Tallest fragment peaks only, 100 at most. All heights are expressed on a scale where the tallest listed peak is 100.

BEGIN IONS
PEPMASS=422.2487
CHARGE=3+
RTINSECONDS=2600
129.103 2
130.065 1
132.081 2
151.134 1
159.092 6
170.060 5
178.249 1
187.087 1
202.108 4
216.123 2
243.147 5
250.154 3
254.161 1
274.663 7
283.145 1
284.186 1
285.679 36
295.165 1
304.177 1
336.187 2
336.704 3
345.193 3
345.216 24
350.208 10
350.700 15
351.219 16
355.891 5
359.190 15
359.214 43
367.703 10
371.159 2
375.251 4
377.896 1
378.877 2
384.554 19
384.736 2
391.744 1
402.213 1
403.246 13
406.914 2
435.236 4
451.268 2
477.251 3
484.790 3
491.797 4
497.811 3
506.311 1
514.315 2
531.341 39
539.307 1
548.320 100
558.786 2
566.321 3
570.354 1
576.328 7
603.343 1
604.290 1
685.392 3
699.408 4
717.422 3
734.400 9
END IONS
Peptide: RFVKWPRYI (prob. 99%)
Modifications: none | Molecular formula: C63H93N17O11 | Backbone bonds with an ion: 6 of 8 | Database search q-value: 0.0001 | From protein: Large ribosomal subunit protein eL8 (RPL7A, P62424) | Protein positions: 53-61 | Taxon: Homo sapiens | Observed mass: 1263.724 Da
Peak assignments:
| m/z | ion |
|---|---|
| 159.092 | imm W |
| 254.161 | int. PR |
| 274.663 | y4++ |
| 295.165 | y2+ |
| 304.177 | b2+ |
| 350.208 | b5-H2O++ |
| 350.700 | b5-NH3++ |
| 359.190 | y5-NH3++ |
| 359.214 | b5++ |
| 367.703 | y5++ |
| 375.251 | a3+ |
| 403.246 | b3+ |
| 451.268 | y3+ |
| 514.315 | b4-NH3+ |
| 531.341 | b4+ |
| 548.320 | y4+ |
| 699.408 | b5-H2O+ |
| 717.422 | b5+ |
| 734.400 | y5+ |

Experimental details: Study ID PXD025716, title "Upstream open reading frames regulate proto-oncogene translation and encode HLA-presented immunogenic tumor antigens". Derived from Homo sapiens. Conditions of this sample: material: CD34-enriched hematopoietic progenitor cells from mobilized blood; clinical group: benign (no hematological malignancy); extract: HLA class I peptides (W6/32 immunoaffinity); method: nano-LC-MS/MS, Orbitrap Fusion Lumos, CID, positive. Proteolytic digestion was not part of the sample preparation. Dissociation method: CID.